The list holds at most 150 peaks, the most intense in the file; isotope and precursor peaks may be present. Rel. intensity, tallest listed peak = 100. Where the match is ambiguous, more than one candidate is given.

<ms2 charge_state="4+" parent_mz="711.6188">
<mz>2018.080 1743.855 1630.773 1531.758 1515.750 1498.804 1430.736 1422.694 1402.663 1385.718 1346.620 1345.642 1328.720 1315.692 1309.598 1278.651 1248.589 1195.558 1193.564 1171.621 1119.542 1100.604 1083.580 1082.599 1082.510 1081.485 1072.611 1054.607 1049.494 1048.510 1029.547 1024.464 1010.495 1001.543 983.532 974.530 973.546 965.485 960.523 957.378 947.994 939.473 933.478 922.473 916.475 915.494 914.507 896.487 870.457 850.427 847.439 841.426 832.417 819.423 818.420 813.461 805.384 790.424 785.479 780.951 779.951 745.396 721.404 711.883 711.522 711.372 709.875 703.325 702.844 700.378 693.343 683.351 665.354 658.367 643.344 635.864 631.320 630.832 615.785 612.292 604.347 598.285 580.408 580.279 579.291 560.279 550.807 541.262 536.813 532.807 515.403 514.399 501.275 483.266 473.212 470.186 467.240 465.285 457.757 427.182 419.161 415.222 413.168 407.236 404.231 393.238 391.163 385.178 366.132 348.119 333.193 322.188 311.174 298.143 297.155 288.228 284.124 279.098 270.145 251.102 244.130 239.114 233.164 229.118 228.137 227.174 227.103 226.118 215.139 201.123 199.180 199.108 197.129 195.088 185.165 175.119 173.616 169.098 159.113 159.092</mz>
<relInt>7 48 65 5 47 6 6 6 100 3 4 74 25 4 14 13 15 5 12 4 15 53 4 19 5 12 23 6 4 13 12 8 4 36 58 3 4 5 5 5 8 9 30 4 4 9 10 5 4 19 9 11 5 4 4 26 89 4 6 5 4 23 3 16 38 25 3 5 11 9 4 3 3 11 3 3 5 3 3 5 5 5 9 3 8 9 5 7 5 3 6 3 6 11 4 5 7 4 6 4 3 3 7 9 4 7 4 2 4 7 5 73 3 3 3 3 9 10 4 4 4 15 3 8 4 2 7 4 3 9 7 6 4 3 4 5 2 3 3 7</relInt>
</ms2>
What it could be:
* LFRPEGLTSVIDLGPEADKPEAADFR (prob. 0.99)
Mods: none | Calculated monoisotopic mass: 2842.4501 Da | Explained intensity: 63% | Cleavages seen: 17 of 25 | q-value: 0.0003 | Observed mass: 2842.446 Da | Cleavage: one end was not made by the enzyme | Residues whose order the peaks leave open: L1-G6, P20-E21, A22-D24
Matched peaks: 1402.663 [y13]; 805.384 [y7]; 1345.642 [y12]; 322.188 [y2]; 1630.773 [y15]; 983.532 [b9-H2O]; 1100.604 [b10]; 1743.855 [y16]; 1515.750 [y14]; 1001.543 [b9]; 933.478 [y8]; 813.461 [b7]; 1328.720 [b12]; 1072.611 [a10]; 1082.599 [b10-H2O]; 1119.542 [y10]; 1248.589 [y11]; 1048.510 [y9]; 841.426 [b24 3+]; 914.507 [b8]; 700.378 [b6]; 201.123 [ID-CO internal]; 407.236 [b7 2+]; 284.124 [PEG internal]; 560.279 [y10 2+]; 229.118 [ID internal]; 579.291 [y5]; 413.168 [PEAD internal]; 541.262 [PEADK internal]; 227.103 [PE internal]; 467.240 [y8 2+]; 457.757 [b8 2+]; 1498.804 [b14]; 199.108 [PE-CO internal]; 501.275 [b9 2+]; 175.119 [y1]; 550.807 [b10 2+]; 896.487 [b8-H2O]; 965.485 [y18 2+]; 973.546 [a9]; 1083.580 [b10-NH3]; 197.129 [LT-H2O internal]; 244.130 [DK internal]; 615.785 [y11-H2O 2+]; 415.222 [SVID internal]; 683.351 [b6-NH3]; 233.164 [a2]; 215.139 [LT internal]; 721.404 [b13 2+]

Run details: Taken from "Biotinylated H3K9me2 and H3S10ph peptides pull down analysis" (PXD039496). Derived from Mus musculus. Sample details: strain: EGFP-SSC cell line; material: spermatogonial stem cell lysate; treatment: H3K9me2 peptide bait; time: 48 h differentiation co-culture; extract: biotin-streptavidin peptide pull-down, on-bead digest. The digesting enzyme was trypsin. Data were collected on Orbitrap Fusion Lumos. Note that fragments of known charge are reported as if singly charged.